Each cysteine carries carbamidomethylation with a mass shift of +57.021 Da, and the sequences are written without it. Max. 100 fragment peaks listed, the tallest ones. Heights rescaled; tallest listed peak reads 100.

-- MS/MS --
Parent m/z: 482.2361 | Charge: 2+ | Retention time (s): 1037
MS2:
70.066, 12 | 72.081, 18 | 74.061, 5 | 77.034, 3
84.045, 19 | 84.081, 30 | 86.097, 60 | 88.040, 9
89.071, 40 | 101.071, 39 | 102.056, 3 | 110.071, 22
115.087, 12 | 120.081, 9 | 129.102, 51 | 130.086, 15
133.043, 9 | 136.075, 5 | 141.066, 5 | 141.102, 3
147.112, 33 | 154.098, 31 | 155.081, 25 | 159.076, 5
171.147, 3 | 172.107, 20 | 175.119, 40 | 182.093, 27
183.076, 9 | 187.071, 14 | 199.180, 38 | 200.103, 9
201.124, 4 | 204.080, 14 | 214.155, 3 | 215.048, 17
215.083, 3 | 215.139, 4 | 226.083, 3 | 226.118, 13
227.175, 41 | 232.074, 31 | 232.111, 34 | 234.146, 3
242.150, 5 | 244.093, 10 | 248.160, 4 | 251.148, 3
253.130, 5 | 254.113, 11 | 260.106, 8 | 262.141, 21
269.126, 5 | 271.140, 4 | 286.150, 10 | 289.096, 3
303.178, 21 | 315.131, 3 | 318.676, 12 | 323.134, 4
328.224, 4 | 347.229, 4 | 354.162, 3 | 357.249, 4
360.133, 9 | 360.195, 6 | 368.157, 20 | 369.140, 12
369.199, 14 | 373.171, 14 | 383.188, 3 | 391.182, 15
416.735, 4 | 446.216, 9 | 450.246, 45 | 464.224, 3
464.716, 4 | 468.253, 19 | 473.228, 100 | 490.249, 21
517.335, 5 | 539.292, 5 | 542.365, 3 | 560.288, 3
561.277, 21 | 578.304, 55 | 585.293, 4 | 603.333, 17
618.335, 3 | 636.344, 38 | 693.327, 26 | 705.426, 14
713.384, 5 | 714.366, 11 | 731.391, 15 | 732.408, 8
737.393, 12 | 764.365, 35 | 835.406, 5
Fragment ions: 84.045 imm(Q-NH3); 88.040 imm(D); 101.071 a1; 120.081 imm(F); 172.107 a2; 175.119 y1; 182.093 b2-H2O; 183.076 b2-NH3; 200.103 b2; 253.130 b3-H2O; 254.113 b3-NH3; 271.140 b3; 286.150 y2-NH3; 303.178 y2; 315.131 int. ADQ; 368.157 b4-H2O; 369.140 b4-NH3; 450.246 y3; 473.228 parent-H2O^2+; 561.277 y4-NH3; 578.304 y4; 693.327 y5; 764.365 y6; 835.406 y7
Interpretation: QAADQFQR (99%)
Chemical formula: C40H62N14O14
Precursor mass error: +0.7 ppm
Organism: Nasonia vitripennis
Neutral mass: 962.458 Da
Stretches of unproven order: none
Likely also present: ACQIVEDK [z=2] - 147.112 y1; 232.074 b2; 262.141 y2; 360.133 b3; 391.182 y3; 490.249 y4; 603.333 y5; 731.391 y6

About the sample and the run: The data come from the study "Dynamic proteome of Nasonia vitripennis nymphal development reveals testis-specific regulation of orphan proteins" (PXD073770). Species: Nasonia vitripennis. The digesting enzyme was trypsin. Spectra from Q Exactive HF.